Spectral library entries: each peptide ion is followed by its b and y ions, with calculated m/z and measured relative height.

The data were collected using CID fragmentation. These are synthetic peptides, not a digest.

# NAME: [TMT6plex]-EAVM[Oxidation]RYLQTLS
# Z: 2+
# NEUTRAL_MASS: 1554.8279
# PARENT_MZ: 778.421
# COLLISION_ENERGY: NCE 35
ProductMz | rel. int. | ion
:--- | :--- | :---
725.900 | 999 | b10++
669.358 | 350 | b9++
618.834 | 220 | b8++
724.388 | 150 | y6
359.213 | 90 | b1
430.250 | 80 | b2
529.318 | 80 | b3
676.354 | 80 | b4
1197.630 | 80 | y10
1027.524 | 50 | y8
1108.602 | 50 | b7
880.489 | 40 | y7
1236.661 | 40 | b8
1337.708 | 40 | b9
554.805 | 30 | b7++
416.731 | 20 | b5++
448.240 | 20 | y4
498.263 | 20 | b6++
514.266 | 20 | y8++
599.318 | 20 | y10++
832.455 | 20 | b5
1126.593 | 20 | y9
561.324 | 10 | y5
563.800 | 10 | y9++
995.518 | 10 | b6
$$$$

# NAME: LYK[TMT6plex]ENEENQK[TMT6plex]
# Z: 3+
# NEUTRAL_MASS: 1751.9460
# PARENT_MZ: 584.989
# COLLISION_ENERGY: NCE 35
ProductMz | rel. int. | ion
:--- | :--- | :---
376.276 | 999 | y1
618.377 | 825 | y3
504.334 | 619 | y2
568.295 | 586 | b7++
747.420 | 423 | y4
689.346 | 304 | b9++
495.756 | 271 | y6++
560.278 | 239 | y7++
503.774 | 228 | b6++
634.413 | 206 | b3
738.907 | 195 | y8++
625.317 | 185 | b8++
877.498 | 174 | b5
763.455 | 152 | b4
876.462 | 152 | y5
439.253 | 130 | b5++
1006.541 | 98 | b6
374.214 | 65 | y4++
438.735 | 65 | y5++
277.155 | 54 | b2
309.692 | 54 | y3++
990.505 | 43 | y6
1135.583 | 43 | b7
252.671 | 33 | y2++
317.710 | 33 | b3++
382.231 | 33 | b4++
820.438 | 33 | y9++
1249.626 | 22 | b8
1119.548 | 11 | y7
$$$$

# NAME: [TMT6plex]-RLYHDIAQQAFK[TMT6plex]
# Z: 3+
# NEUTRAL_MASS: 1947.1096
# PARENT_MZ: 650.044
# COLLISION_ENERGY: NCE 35
ProductMz | rel. int. | ion
:--- | :--- | :---
457.756 | 999 | b5++
713.394 | 559 | b10++
523.344 | 539 | y2
594.381 | 519 | y3
613.846 | 450 | b8++
677.875 | 440 | b9++
549.817 | 420 | b7++
514.298 | 360 | b6++
376.276 | 280 | y1
722.440 | 280 | y4
786.928 | 220 | b11++
1034.620 | 220 | y7
643.856 | 170 | y9++
921.536 | 160 | y6
850.498 | 120 | y5
400.242 | 90 | b4++
386.271 | 80 | b1
1098.626 | 80 | b7
914.505 | 70 | b5
799.478 | 50 | b4
662.419 | 40 | b3
1027.589 | 40 | b6
1149.646 | 30 | y8
1226.684 | 30 | b8
331.713 | 20 | b3++
499.355 | 20 | b2
517.813 | 20 | y7++
725.388 | 20 | y10++
262.176 | 10 | y2++
575.327 | 10 | y8++
781.930 | 10 | y11++
$$$$